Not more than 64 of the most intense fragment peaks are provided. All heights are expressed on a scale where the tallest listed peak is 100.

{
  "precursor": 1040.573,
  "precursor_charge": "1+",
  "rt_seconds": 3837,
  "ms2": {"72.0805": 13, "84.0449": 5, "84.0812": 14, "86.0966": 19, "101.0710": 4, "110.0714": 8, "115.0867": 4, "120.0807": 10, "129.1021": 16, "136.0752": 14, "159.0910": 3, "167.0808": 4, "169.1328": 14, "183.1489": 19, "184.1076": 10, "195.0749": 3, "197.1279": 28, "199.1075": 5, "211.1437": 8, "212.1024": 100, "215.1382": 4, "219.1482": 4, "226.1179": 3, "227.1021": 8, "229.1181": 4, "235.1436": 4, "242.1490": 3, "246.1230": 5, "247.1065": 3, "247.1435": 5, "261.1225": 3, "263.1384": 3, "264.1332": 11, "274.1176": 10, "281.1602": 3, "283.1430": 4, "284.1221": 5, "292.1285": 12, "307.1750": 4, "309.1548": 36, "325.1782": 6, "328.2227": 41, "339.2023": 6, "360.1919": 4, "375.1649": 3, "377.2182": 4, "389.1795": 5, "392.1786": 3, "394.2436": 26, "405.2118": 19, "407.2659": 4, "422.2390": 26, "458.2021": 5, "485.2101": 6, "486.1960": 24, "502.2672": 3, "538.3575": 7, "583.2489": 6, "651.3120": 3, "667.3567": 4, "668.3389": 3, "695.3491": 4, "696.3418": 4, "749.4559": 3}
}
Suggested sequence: QYPNPLPVL
Match confidence: 95%
Monoisotopic mass: 1039.5702 Da
Share of listed intensity explained: 38%
Bond coverage: 4 of 8
Protein match: Vam6/Vps39-like protein (VPS39, Q96JC1)
Protein's organism: Homo sapiens
Precursor neutral mass: 1039.566 Da
Interpreted peaks:
72.0805	imm. V
84.0449	imm. Q-NH3
86.0966	imm. L/I
101.0710	a1
136.0752	imm. Y
264.1332	a2
292.1285	b2
309.1548	PNP internal
328.2227	y3
375.1649	YPN internal
389.1795	b3
407.2659	PLPV internal
422.2390	PNPL internal
485.2101	b4-H2O
486.1960	b4-NH3
538.3575	y5
583.2489	b5-NH3
695.3491	b6-H2O
696.3418	b6-NH3
749.4559	y7

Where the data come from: Species sampled: Homo sapiens. No enzymatic digestion preceded the measurement of these peptides. The mass spectrometer used for acquisition was Q Exactive.